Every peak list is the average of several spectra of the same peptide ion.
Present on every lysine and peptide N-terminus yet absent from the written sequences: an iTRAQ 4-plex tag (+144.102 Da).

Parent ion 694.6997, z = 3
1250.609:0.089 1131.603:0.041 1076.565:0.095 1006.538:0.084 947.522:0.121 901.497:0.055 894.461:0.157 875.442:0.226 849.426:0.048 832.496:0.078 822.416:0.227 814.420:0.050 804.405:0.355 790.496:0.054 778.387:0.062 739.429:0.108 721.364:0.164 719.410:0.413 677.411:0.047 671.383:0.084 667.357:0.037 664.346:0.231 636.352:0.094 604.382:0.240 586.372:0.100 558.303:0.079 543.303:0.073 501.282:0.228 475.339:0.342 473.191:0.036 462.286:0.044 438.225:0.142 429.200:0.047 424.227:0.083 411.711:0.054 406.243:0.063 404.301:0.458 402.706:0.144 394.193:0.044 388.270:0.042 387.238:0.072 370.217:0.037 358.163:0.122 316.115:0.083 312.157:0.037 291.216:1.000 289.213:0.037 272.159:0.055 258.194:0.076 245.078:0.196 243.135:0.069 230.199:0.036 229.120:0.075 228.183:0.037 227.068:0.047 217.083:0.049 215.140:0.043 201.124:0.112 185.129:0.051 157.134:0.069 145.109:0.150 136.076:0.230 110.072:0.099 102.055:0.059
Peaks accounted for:
291.216 y1 +K
404.301 y2 +I
475.339 y3 +A
604.382 y4 +E
719.410 y5 +D
832.496 y6 +I
947.522 y7 +D
1076.565 y8 +E
258.194 b1 +L
387.238 b2 +E
501.282 b3 +N
664.346 b4 +Y
721.364 b5 +G
822.416 b6 +T
1006.538 b8 +AI
1250.609 b10 +ED
586.372 y4-H2O
804.405 b6-H2O
875.442 b7-H2O
230.199 a1
636.352 a4
157.134 AI-CO internal
185.129 AI internal
201.124 DI-CO internal
215.140 IE-CO internal
217.083 ED-CO internal
227.068 ED-H2O internal
229.120 DI internal
243.135 IE internal
245.078 ED internal
316.115 DEA internal
358.163 IED internal
429.200 AIED internal
473.191 EDID internal
102.055 Imm-E
136.076 Imm-Y
145.109 tag ion
Likeliest peptide: LENYGTAIEDIDEAIK
Estimated confidence: near certain
Mods: only the fixed ones; Residues the ladder does not order: A7-I8

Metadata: Organism of origin: Plasmodium falciparum. The peptide ions were fragmented by HCD.